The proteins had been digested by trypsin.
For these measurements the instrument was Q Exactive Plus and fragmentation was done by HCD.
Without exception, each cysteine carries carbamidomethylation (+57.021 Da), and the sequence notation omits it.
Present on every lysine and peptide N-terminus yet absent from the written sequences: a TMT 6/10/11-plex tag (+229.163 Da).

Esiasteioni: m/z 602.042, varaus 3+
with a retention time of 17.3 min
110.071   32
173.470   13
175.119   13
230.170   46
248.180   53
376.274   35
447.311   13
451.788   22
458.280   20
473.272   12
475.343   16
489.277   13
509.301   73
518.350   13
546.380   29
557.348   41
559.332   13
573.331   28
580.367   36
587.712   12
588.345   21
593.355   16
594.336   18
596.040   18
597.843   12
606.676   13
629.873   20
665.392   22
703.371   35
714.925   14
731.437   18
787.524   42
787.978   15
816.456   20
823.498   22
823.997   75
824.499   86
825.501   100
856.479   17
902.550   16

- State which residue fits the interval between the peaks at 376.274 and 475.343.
  Taking the difference yields 99.069, in agreement with valine (V), residue mass 99.068.

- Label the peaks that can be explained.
  230.170 = cleaved tag, 376.274 = y1, 451.788 = b4++, 475.343 = y2, 509.301 = b5++, 546.380 = y3, 573.331 = b7++, 596.040 = prec-H2O+++, 629.873 = b8++, 665.392 = b9++, 714.925 = b10++, 731.437 = y10++, 787.524 = y6, 902.550 = y7

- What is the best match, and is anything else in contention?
  * LSKDDGAIAVK (prob. 0.98)

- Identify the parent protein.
  GTP-binding protein (CTHT_0024310, G0S5C4, Chaetomium thermophilum), residues 44 to 54.